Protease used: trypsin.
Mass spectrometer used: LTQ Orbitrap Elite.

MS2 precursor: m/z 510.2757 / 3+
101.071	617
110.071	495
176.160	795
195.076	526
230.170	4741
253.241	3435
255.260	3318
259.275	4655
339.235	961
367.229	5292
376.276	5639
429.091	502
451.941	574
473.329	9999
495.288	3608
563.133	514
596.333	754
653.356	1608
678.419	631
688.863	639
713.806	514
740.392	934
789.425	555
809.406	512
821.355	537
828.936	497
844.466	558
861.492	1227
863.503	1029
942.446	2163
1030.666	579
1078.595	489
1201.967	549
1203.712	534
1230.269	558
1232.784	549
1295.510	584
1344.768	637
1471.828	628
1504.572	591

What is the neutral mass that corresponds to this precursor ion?
Computed: 1527.805 Da. Method: (m/z − 1.00728) × 3.

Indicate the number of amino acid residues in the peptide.
Residues: 10.

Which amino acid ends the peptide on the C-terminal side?
Lysine, written K.

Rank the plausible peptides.
[TMT6plex]-HQTGSSDNPK[TMT6plex]
Certainty: near certain, 99%

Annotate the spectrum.
101.07 -> Imm-Q | 110.07 -> Imm-H | 230.17 -> cleaved tag | 339.24 -> a_1 | 367.23 -> b_1 | 376.28 -> y_1 | 473.33 -> y_2 | 495.29 -> b_2 | 596.33 -> b_3 | 653.36 -> b_4 | 740.39 -> b_5 | 789.43 -> y_5 | 809.41 -> b_6-H2O | 942.45 -> b_7

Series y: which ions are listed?
y1, y2 and y5.